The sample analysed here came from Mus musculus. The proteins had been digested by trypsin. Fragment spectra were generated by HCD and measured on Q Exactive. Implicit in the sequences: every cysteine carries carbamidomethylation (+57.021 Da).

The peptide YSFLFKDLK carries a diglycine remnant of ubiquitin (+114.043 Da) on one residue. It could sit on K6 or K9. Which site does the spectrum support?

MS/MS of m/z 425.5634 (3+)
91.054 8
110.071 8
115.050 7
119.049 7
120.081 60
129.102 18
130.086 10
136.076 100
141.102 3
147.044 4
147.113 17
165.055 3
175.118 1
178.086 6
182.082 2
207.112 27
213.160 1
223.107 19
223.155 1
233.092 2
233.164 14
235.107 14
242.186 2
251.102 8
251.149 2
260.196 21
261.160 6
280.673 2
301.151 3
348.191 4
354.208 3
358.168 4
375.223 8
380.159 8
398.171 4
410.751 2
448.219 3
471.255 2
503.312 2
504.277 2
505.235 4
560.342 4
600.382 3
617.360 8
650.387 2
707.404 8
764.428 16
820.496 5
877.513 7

The evidence from y1 at 147.113, y2 at 260.196 and y3 at 375.223 fits K6 and not K9. The peptide is YSFLFK[GG]DLK; the site is K6.

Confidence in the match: 0.99
Assignments: 120.08 imm F, 129.10 y1-H2O, 130.09 y1-NH3, 136.08 imm Y, 147.11 y1, 207.11 int SF-CO, 223.11 a2, 233.09 b2-H2O, 233.16 int FL-CO, 235.11 int SF, 242.19 y2-H2O, 251.10 b2, 260.20 y2, 261.16 int FL, 348.19 int SFL, 375.22 y3, 380.16 b3-H2O, 398.17 b3, 471.26 int K[GG]DL, 504.28 y7-NH3 2+, 617.36 y4, 764.43 y5, 877.51 y6